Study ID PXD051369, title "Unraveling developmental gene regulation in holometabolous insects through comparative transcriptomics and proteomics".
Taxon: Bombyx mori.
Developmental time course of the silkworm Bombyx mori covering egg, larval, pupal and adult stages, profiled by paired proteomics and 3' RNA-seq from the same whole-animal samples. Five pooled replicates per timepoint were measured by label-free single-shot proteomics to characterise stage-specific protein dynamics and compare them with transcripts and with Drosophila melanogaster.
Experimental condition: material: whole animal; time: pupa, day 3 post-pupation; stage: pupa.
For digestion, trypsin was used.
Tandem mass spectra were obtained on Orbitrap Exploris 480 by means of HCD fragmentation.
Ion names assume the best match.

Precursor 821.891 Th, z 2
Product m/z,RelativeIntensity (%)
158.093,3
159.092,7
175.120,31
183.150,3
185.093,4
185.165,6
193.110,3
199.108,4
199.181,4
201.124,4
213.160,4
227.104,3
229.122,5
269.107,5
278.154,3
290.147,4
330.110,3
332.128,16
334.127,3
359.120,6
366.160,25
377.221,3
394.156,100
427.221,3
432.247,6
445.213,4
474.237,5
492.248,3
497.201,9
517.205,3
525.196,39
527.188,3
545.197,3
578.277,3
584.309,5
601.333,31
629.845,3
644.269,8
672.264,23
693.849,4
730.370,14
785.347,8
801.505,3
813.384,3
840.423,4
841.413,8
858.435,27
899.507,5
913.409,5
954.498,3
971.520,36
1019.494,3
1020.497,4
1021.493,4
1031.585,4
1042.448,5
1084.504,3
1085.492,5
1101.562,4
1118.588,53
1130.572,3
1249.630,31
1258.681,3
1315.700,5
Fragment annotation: {"158.093": "y1-NH3", "175.120": "y1", "199.108": "PT internal", "227.104": "EP internal", "269.107": "HM internal", "290.147": "y2", "366.160": "a3", "394.156": "b3", "427.221": "PTID internal", "497.201": "a4", "525.196": "b4", "584.309": "y5-NH3", "601.333": "y5", "644.269": "a5", "672.264": "b5", "693.849": "y11++", "730.370": "y6", "785.347": "b6", "813.384": "parent-NH3++", "840.423": "y7-H2O", "841.413": "y7-NH3", "858.435": "y7", "913.409": "b7", "954.498": "y8-NH3", "971.520": "y8", "1042.448": "b8", "1101.562": "y9-NH3", "1118.588": "y9", "1249.630": "y10"}
Peptide matches:
- C(pyrocam)LHMFLQEPTIDR | 75%
Precursor neutral mass: 1641.767 Da